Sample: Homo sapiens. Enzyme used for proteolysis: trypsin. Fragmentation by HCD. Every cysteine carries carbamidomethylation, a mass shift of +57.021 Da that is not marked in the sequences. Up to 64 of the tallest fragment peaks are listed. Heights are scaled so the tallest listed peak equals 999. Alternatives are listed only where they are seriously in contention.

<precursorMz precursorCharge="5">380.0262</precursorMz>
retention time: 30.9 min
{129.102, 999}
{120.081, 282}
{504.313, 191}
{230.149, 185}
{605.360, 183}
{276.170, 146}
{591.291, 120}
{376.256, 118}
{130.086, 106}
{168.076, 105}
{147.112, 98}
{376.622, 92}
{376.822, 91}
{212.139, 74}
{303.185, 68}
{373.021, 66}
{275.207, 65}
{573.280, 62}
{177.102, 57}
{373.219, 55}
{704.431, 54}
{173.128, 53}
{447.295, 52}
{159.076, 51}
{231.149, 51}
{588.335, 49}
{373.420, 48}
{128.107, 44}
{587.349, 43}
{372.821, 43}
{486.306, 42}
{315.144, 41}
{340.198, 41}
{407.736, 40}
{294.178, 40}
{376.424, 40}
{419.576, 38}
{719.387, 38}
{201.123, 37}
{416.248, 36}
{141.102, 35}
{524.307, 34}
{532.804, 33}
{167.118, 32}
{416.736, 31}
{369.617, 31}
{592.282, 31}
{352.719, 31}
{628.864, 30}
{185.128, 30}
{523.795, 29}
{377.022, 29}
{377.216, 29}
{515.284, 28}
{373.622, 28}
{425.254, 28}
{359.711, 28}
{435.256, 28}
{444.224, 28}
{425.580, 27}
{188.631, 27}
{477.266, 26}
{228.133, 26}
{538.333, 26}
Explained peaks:
ion	m/z
y1 +K	147.112
y2 +K	275.207
y3 +T	376.256
y3(2+)	188.631
y4 +A	447.295
y5 +G	504.313
y6 +T	605.360
y6(2+)	303.185
y7 +V	704.431
y7(2+)	352.719
y10(2+) +NTK	524.307
b7(2+)	425.254
b9(2+) +NT	532.804
y1-H2O	129.102
y1-NH3	130.086
y5-H2O	486.306
y6-H2O	587.349
y6-NH3	588.335
y6-H2O(2+)	294.178
b2-H2O	168.076
b3-H2O	315.144
b4-NH3	444.224
b5-NH3	591.291
b6-NH3	719.387
b6-H2O(2+)	359.711
b7-H2O(2+)	416.248
b7-NH3(2+)	416.736
b9-H2O(2+)	523.795
precursor-H2O(5+)	376.424
precursor-NH3(5+)	376.622
int(TG)	159.076
int(VT-CO)	173.128
int(VT)	201.123
int(TK-H2O)	212.139
int(LN)	228.133
int(TK)	230.149
int(FK)	276.170
F immonium	120.081
precursor-NH3(5+) M+1	376.822
precursor-NH3(5+) M+2	377.022
First choice: QGFKFKLNTKVTGATKK - confident
Molecular formula: C87H146N24O23
Monoisotopic mass: 1895.0993 Da
Error: -2.4 ppm
Explained intensity: 80%
Bonds covered: 9 of 16
Protein match: Dihydrolipoyl dehydrogenase, mitochondrial (DLD, P09622)
Location: 268-284